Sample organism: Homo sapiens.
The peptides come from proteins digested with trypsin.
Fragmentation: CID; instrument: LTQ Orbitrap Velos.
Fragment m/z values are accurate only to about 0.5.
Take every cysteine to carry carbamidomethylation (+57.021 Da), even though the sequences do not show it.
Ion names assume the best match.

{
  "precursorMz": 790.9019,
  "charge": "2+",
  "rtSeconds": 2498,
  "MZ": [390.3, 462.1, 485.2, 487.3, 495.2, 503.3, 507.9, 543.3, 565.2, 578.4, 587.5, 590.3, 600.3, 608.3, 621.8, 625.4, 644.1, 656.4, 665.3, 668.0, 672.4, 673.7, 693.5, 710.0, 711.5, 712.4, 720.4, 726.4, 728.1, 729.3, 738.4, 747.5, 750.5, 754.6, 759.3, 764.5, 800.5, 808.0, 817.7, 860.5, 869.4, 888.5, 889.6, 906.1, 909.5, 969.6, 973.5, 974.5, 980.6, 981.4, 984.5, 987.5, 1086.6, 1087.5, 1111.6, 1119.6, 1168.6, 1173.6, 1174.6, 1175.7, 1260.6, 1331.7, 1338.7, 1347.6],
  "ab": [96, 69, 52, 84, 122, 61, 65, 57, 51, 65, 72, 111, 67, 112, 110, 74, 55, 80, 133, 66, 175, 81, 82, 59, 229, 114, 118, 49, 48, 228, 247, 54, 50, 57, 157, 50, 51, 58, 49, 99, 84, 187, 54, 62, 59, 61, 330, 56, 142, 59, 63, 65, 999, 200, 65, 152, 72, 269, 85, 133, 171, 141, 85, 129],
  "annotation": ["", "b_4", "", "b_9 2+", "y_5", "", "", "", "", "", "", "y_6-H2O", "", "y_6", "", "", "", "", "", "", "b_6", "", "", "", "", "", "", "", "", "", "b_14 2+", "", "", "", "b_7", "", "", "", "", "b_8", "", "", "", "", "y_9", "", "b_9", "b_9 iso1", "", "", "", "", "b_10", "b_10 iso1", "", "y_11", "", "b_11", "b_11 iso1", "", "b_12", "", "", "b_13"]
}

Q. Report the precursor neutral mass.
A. Computed: 1579.789 Da. Method: (m/z − 1.00728) × 2.

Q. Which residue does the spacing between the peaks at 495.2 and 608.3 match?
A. Measured gap 113.1 versus residue mass 113.1: a match to leucine or isoleucine (L/I).

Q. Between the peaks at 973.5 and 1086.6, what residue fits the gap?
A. The separation is 113.1, consistent with leucine or isoleucine (L/I) at residue mass 113.1.

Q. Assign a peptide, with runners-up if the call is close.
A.
1. GM[+15.9949]TRPLSTLISSSQS - very strong

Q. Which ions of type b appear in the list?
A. b4, b6, b7, b8, b9, b10, b11, b12, b13 and b14.

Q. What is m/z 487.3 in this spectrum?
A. m/z: 487.3 | Ion: b_9 2+ | Description: the first 9 residues (GMTRPLSTL), charge 2+

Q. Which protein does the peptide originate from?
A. Apolipoprotein B-100 (APOB, P04114), residues 230 to 244.